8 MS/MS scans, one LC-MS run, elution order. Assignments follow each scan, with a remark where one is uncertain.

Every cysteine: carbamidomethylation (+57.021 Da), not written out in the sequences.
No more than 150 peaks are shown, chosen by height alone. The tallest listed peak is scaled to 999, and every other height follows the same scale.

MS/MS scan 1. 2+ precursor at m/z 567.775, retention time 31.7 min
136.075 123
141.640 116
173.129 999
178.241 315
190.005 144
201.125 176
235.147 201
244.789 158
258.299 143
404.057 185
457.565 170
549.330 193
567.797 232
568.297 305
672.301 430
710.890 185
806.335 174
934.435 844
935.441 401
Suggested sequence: TVYVDDGTHK [0.60]
Fragment assignments:
| m/z | ion |
|---|---|
| 136.075 | imm Y |
| 173.129 | a2 |
| 201.125 | b2 |
| 672.301 | y6 |
| 934.435 | y8 |
| 935.441 | y8 iso1 |

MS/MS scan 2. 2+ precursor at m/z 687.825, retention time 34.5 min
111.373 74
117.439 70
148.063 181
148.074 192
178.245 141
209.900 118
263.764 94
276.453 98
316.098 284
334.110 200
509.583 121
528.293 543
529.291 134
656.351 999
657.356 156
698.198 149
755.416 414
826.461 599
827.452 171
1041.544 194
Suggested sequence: EGM[Oxidation]SQAVGAPGAQR [0.90]
Molecular formula: C54H91N19O21S; Protein's organism: Caenorhabditis elegans
Fragment assignments:
| m/z | ion |
|---|---|
| 316.098 | b3-H2O |
| 334.110 | b3 |
| 528.293 | y5 |
| 656.351 | y7 |
| 657.356 | y7 iso1 |
| 755.416 | y8 |
| 826.461 | y9 |
| 1041.544 | y11 |

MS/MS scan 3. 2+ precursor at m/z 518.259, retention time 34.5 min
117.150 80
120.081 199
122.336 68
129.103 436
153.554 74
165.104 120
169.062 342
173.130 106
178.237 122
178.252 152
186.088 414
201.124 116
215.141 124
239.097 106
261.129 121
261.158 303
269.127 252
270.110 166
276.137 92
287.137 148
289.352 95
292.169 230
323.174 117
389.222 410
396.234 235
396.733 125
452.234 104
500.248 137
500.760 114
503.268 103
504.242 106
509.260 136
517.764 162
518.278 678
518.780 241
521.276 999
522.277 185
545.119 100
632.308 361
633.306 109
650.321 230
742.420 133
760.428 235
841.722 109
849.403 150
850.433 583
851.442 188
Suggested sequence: GQTVEPYKN [0.99]
Molecular formula: C45H70N12O16; Protein's organism: Caenorhabditis elegans
Fragment assignments:
| m/z | ion |
|---|---|
| 169.062 | b2-NH3 |
| 173.130 | internal TV-CO |
| 186.088 | b2 |
| 201.124 | internal TV |
| 261.158 | y2 |
| 269.127 | b3-H2O |
| 270.110 | b3-NH3 |
| 287.137 | b3 |
| 292.169 | internal YK |
| 389.222 | internal PYK |
| 452.234 | b8^2 |
| 503.268 | y4-H2O |
| 509.260 | parent-H2O^2 |
| 521.276 | y4 |
| 522.277 | y4 iso1 |
| 632.308 | y5-H2O |
| 633.306 | y5-H2O iso1 |
| 650.321 | y5 |
| 850.433 | y7 |
| 851.442 | y7 iso1 |

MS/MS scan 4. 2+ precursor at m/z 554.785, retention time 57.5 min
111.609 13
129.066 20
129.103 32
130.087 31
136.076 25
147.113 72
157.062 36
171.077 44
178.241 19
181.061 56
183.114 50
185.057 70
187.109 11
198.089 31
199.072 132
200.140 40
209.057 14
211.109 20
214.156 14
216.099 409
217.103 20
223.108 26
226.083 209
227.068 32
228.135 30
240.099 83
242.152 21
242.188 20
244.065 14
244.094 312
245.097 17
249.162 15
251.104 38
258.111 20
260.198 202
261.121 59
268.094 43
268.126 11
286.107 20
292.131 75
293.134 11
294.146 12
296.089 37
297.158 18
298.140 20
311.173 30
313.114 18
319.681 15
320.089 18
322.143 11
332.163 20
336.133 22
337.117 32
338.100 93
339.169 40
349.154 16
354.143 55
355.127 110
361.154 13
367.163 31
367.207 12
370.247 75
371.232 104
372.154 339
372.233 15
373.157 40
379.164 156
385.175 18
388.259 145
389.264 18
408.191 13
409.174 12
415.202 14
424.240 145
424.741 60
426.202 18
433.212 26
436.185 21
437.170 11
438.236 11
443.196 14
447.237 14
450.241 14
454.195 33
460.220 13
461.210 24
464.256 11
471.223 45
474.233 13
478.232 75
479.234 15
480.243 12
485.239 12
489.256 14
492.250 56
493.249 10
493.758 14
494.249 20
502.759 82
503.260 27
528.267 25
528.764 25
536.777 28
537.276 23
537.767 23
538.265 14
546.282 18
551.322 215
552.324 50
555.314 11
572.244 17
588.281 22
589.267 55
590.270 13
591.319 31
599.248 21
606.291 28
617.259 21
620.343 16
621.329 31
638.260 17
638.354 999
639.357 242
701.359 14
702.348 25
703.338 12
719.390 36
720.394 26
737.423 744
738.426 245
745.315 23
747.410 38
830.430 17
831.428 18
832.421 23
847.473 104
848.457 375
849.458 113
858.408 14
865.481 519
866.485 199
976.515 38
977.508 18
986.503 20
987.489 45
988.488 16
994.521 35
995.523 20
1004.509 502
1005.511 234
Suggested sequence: NEQVSYQLK [0.99]
Molecular formula: C48H77N13O17; Protein's organism: Caenorhabditis elegans
Fragment assignments:
| m/z | ion |
|---|---|
| 129.103 | y1-H2O |
| 130.087 | y1-NH3 |
| 136.076 | imm Y |
| 147.113 | y1 |
| 187.109 | internal VS |
| 200.140 | internal QV-CO |
| 214.156 | internal QL-CO |
| 216.099 | a2 |
| 217.103 | a2 iso1 |
| 223.108 | internal SY-CO |
| 226.083 | b2-H2O |
| 227.068 | b2-NH3 |
| 228.135 | internal QV |
| 240.099 | internal EQ-H2O |
| 242.152 | internal QL |
| 242.188 | y2-H2O |
| 244.094 | b2 |
| 245.097 | b2 iso1 |
| 251.104 | internal SY |
| 258.111 | internal EQ |
| 260.198 | y2 |
| 292.131 | internal YQ |
| 293.134 | internal YQ iso1 |
| 319.681 | y5^2 |
| 354.143 | b3-H2O |
| 355.127 | b3-NH3 |
| 361.154 | internal SYQ-H2O |
| 370.247 | y3-H2O |
| 371.232 | y3-NH3 |
| 372.154 | b3 |
| 372.233 | y3-NH3 iso1 |
| 373.157 | b3 iso1 |
| 379.164 | internal SYQ |
| 388.259 | y3 |
| 389.264 | y3 iso1 |
| 424.240 | y7-H2O^2 |
| 424.741 | y7-H2O^2 iso1 |
| 454.195 | b4-NH3 |
| 471.223 | b4 |
| 478.232 | internal QVSY |
| 479.234 | internal QVSY iso1 |
| 489.256 | y8-NH3^2 |
| 492.250 | internal SYQL |
| 493.249 | internal SYQL iso1 |
| 551.322 | y4 |
| 552.324 | y4 iso1 |
| 620.343 | y5-H2O |
| 621.329 | y5-NH3 |
| 638.354 | y5 |
| 639.357 | y5 iso1 |
| 737.423 | y6 |
| 738.426 | y6 iso1 |
| 847.473 | y7-H2O |
| 848.457 | y7-NH3 |
| 849.458 | y7-NH3 iso1 |
| 865.481 | y7 |
| 866.485 | y7 iso1 |
| 976.515 | y8-H2O |
| 994.521 | y8 |
| 995.523 | y8 iso1 |

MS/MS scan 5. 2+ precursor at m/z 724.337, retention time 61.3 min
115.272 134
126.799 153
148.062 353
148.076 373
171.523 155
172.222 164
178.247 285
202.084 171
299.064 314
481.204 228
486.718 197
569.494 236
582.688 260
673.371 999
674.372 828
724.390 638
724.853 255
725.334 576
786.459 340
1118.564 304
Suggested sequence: SNEDSELPVSTNR [0.90]
Molecular formula: C57H94N18O26; Protein's organism: Caenorhabditis elegans
Fragment assignments:
| m/z | ion |
|---|---|
| 202.084 | b2 |
| 673.371 | y6 |
| 674.372 | y6 iso1 |
| 786.459 | y7 |

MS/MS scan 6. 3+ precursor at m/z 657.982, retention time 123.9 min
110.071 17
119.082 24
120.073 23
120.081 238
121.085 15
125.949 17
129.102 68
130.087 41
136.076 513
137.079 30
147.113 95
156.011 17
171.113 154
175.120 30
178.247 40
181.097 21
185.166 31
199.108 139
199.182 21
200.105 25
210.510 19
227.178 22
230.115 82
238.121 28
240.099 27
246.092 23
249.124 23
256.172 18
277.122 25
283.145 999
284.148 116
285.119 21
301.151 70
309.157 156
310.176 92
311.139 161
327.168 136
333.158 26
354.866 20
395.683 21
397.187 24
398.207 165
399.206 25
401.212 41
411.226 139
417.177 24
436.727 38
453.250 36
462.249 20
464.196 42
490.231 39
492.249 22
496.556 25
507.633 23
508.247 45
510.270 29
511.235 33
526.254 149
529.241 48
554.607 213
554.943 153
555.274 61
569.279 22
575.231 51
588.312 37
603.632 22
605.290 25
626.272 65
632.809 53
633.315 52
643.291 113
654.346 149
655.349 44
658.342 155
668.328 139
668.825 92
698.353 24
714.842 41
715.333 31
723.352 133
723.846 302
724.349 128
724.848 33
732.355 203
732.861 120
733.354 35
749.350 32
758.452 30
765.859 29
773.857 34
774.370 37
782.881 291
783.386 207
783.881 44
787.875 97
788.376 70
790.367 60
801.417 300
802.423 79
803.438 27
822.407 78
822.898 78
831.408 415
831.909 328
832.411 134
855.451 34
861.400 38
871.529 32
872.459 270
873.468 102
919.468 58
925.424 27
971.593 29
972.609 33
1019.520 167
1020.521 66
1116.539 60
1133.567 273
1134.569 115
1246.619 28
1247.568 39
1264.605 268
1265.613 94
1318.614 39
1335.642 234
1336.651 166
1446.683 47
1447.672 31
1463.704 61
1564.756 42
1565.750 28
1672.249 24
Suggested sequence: YFPTQAMNFAFKDTYK [0.99]
Molecular formula: C94H130N20O25S
Fragment assignments:
| m/z | ion |
|---|---|
| 120.081 | imm F |
| 121.085 | imm F iso1 |
| 129.102 | y1-H2O |
| 130.087 | y1-NH3 |
| 136.076 | imm Y |
| 137.079 | imm Y iso1 |
| 147.113 | y1 |
| 171.113 | internal PT-CO |
| 181.097 | internal PT-H2O |
| 199.108 | internal PT |
| 200.105 | internal QA |
| 230.115 | internal TQ |
| 246.092 | internal MN |
| 283.145 | a2 |
| 284.148 | a2 iso1 |
| 301.151 | internal TQA |
| 309.157 | internal PTQ-H2O |
| 310.176 | y2 |
| 311.139 | b2 |
| 327.168 | internal PTQ |
| 333.158 | internal NFA |
| 398.207 | internal PTQA |
| 399.206 | internal PTQA iso1 |
| 401.212 | y6^2 |
| 411.226 | y3 |
| 436.727 | y7^2 |
| 464.196 | internal AMNF |
| 492.249 | internal FKDT |
| 508.247 | y4-H2O |
| 510.270 | y8^2 |
| 526.254 | y4 |
| 554.607 | y14^3 |
| 554.943 | y14^3 iso1 |
| 555.274 | y14^3 iso2 |
| 603.632 | y15^3 |
| 632.809 | y10^2 |
| 633.315 | y10^2 iso1 |
| 643.291 | internal PTQAMN |
| 654.346 | y5 |
| 655.349 | y5 iso1 |
| 668.328 | y11^2 |
| 668.825 | y11^2 iso1 |
| 714.842 | b12-H2O^2 |
| 715.333 | b12-NH3^2 |
| 723.352 | y12-H2O^2 |
| 723.846 | b12^2 |
| 724.349 | b12^2 iso1 |
| 724.848 | b12^2 iso2 |
| 732.355 | y12^2 |
| 732.861 | y12^2 iso1 |
| 774.370 | y13-NH3^2 |
| 782.881 | y13^2 |
| 783.386 | y13^2 iso1 |
| 783.881 | y13^2 iso2 |
| 801.417 | y6 |
| 802.423 | y6 iso1 |
| 822.407 | y14-H2O^2 |
| 822.898 | y14-NH3^2 |
| 831.408 | y14^2 |
| 831.909 | y14^2 iso1 |
| 832.411 | y14^2 iso2 |
| 872.459 | y7 |
| 873.468 | y7 iso1 |
| 1019.520 | y8 |
| 1020.521 | y8 iso1 |
| 1116.539 | y9-NH3 |
| 1133.567 | y9 |
| 1134.569 | y9 iso1 |
| 1246.619 | y10-H2O |
| 1247.568 | y10-NH3 |
| 1264.605 | y10 |
| 1265.613 | y10 iso1 |
| 1318.614 | b11 |
| 1335.642 | y11 |
| 1336.651 | y11 iso1 |
| 1446.683 | b12 |
| 1463.704 | y12 |
| 1564.756 | y13 |
| 1565.750 | y13 iso1 |

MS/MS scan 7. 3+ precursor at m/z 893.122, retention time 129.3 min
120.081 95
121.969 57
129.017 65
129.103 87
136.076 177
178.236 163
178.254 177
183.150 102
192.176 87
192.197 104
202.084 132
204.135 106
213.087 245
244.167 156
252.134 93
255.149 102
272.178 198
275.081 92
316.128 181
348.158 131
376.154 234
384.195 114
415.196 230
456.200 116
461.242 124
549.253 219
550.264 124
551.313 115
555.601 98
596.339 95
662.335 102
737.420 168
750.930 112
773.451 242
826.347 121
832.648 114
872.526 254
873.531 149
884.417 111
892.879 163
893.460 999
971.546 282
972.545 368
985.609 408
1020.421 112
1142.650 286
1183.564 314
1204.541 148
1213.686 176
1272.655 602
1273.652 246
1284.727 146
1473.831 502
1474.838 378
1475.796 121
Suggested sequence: WLNCGQTCLAPDYILVNSTVKPK [0.90]
Molecular formula: C119H189N31O35S2; Protein's organism: Caenorhabditis elegans
Fragment assignments:
| m/z | ion |
|---|---|
| 129.103 | y1-H2O |
| 136.076 | imm Y |
| 244.167 | y2 |
| 272.178 | a2 |
| 376.154 | internal PDY |
| 737.420 | y13^2 |
| 773.451 | y7 |
| 872.526 | y8 |
| 873.531 | y8 iso1 |
| 985.609 | y9 |
| 1020.421 | b8 |
| 1204.541 | b10 |
| 1473.831 | y13 |
| 1474.838 | y13 iso1 |

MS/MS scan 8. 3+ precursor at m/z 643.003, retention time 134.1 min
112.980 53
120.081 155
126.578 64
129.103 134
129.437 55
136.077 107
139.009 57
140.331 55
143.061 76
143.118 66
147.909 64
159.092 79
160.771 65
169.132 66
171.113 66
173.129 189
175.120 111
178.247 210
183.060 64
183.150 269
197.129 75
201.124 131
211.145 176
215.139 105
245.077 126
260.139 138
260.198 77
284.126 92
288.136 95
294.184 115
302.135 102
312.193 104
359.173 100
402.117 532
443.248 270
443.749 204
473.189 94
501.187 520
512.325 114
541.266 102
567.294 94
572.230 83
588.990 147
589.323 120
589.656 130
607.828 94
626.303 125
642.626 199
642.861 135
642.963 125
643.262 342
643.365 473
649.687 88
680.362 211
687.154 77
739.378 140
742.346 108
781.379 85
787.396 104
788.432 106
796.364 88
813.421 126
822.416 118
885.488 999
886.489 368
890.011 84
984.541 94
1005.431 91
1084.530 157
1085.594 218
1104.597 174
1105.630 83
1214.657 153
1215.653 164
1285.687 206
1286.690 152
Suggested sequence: GSPLTWAETVPHIDYIK [0.90]
Molecular formula: C90H135N21O26; Protein's organism: Caenorhabditis elegans
Fragment assignments:
| m/z | ion |
|---|---|
| 129.103 | y1-H2O |
| 136.077 | imm Y |
| 159.092 | imm W |
| 260.198 | y2 |
| 284.126 | internal AET-H2O |
| 294.184 | internal PLT-H2O |
| 302.135 | internal AET |
| 312.193 | internal PLT |
| 359.173 | internal TWA |
| 443.248 | y7^2 |
| 443.749 | y7^2 iso1 |
| 607.828 | y10^2 |
| 739.378 | internal PHIDYI |
| 788.432 | y6 |
| 885.488 | y7 |
| 886.489 | y7 iso1 |
| 1085.594 | y9 |
| 1214.657 | y10 |
| 1215.653 | y10 iso1 |
| 1285.687 | y11 |
| 1286.690 | y11 iso1 |

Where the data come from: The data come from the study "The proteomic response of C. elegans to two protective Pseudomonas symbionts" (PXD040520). The origin of the sample is Caenorhabditis elegans. Conditions of this sample: material: whole body; genotype: wild type; treatment: Pseudomonas lurida MYb11; time: 12 h post L4 (young adult); medium: peptone-free medium plates. Proteins were cut into peptides with trypsin. Spectra were acquired by HCD fragmentation; the instrument was Orbitrap Fusion Lumos.